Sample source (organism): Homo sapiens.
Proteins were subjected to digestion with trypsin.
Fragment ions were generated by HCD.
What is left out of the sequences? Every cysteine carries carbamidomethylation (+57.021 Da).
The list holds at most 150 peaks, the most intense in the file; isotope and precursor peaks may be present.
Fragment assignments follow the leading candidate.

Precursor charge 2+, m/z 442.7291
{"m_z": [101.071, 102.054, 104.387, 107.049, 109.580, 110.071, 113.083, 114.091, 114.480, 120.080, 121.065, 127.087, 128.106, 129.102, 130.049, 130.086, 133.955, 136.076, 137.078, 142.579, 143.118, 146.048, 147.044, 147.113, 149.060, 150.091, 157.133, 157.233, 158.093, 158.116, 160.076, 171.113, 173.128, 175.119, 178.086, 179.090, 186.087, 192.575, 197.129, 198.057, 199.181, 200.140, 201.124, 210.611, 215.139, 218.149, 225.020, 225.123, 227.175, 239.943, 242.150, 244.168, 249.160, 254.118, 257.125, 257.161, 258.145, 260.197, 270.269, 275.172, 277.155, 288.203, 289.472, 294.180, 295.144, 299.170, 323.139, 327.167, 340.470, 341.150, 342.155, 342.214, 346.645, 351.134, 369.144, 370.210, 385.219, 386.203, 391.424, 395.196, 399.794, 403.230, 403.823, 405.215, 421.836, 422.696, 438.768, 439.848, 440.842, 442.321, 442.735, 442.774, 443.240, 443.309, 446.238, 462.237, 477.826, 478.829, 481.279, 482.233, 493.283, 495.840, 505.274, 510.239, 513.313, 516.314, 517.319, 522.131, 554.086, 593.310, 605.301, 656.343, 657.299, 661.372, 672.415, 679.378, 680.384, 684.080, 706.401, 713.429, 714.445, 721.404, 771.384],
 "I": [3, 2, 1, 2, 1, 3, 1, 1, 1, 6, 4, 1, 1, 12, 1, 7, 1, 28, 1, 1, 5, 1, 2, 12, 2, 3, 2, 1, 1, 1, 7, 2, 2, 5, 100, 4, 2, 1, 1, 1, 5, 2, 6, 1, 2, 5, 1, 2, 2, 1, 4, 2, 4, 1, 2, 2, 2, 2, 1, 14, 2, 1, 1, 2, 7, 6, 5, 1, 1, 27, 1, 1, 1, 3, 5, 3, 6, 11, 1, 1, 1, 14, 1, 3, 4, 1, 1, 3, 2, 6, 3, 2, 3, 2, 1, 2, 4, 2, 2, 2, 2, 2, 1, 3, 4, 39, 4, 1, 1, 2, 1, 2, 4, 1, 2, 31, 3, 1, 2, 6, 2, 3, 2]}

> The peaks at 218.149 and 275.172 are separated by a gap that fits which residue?
Delta = 57.023; match: glycine (G) (residue mass 57.021).

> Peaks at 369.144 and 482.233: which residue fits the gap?
The gap amounts to 113.089; the matching residue is leucine or isoleucine (L/I) at residue mass 113.084.

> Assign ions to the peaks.
147.113: y1 +K
218.149: y2 +A
275.172: y3 +G
403.230: y4 +Q
516.314: y5 +L
679.378: y6 +Y
369.144: b2 +[Acetyl]-YY
482.233: b3 +L
129.102: y1-H2O
130.086: y1-NH3
200.140: y2-H2O
201.124: y2-NH3
257.161: y3-H2O
258.145: y3-NH3
385.219: y4-H2O
386.203: y4-NH3
351.134: b2-H2O
178.086: a1
341.150: a2
158.093: internal QG-CO
186.087: internal QG
242.150: internal LQ
249.160: internal YL-CO
257.125: internal QGA
277.155: internal YL
299.170: internal LQG
370.210: internal LQGA
405.215: internal YLQ
462.237: internal YLQG
101.071: imm. Q
136.076: imm. Y
137.078: imm. Y M+1
179.090: a1 M+1
342.155: a2 M+1
517.319: y5 M+1
680.384: y6 M+1

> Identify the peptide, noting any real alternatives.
{"[Acetyl]-YYLQGAK": 0.99}